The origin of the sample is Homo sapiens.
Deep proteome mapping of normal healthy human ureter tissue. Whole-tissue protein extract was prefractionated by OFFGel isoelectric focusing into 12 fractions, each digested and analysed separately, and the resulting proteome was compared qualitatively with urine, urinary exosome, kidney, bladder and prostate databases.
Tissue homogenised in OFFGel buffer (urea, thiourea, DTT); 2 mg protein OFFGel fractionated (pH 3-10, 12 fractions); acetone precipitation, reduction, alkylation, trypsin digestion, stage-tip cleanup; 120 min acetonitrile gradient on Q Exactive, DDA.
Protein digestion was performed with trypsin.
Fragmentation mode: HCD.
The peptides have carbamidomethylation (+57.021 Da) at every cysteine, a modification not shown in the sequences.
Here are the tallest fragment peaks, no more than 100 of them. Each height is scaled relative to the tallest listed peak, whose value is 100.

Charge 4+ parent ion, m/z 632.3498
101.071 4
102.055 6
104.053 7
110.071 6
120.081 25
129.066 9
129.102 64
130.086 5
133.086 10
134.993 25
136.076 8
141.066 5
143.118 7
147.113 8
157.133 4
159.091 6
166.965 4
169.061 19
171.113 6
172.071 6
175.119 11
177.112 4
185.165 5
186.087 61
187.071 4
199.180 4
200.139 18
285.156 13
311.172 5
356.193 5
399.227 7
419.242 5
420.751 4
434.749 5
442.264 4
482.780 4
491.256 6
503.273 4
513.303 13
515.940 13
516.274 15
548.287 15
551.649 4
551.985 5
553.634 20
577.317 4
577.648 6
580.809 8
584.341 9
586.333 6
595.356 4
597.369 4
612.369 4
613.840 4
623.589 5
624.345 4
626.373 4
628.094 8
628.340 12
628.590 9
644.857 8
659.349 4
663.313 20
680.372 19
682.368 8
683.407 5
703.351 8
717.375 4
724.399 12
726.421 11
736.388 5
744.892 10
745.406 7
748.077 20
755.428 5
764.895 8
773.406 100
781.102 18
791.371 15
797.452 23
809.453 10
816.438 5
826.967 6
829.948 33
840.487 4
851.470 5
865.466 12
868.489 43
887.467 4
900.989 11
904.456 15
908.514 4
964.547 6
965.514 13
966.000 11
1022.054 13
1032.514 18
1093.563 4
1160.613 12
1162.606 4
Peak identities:
y1	175.119
y3	419.242
y4	548.287
y5	663.313
y6	791.371
y7	904.456
y8	1032.514
y9	1160.613
y9²⁺	580.809
y10²⁺	644.857
y11²⁺	680.372
y12²⁺	744.892
y13²⁺	773.406
y13³⁺	515.940
y14²⁺	829.948
y14³⁺	553.634
y15²⁺	865.466
y15³⁺	577.317
y16²⁺	900.989
y17²⁺	965.514
y18²⁺	1022.054
y19³⁺	724.399
y20³⁺	748.077
y21³⁺	781.102
b2	186.087
b3	285.156
b4	356.193
b6	597.369
b7	726.421
b8	797.452
b8²⁺	399.227
b9	868.489
b9²⁺	434.749
y12-NH3²⁺	736.388
y13-NH3²⁺	764.895
b2-NH3	169.061
b9-NH3	851.470
b10-NH3	964.547
b10-NH3²⁺	482.780
p-NH3⁴⁺	628.094
internal-VA-CO	143.118
internal-VA	171.113
internal-GE	187.071
internal-AK	200.139
internal-AKLE	442.264
imm Q	101.071
imm E	102.055
imm M	104.053
y13³⁺ M+1	516.274
y15³⁺ M+1	577.648
p-NH3⁴⁺ M+1	628.340
p-NH3⁴⁺ M+2	628.590
Best hit: GQVAKLEAALGEAKKQLQDEMLR (0.99)
Calculated mass: 2525.3636 Da
Precursor mass error: +2.6 ppm
Intensity explained: 67%
Organism: Homo sapiens
Observed mass: 2525.370 Da
Residues whose order the peaks leave open: G1-Q2, M21-L22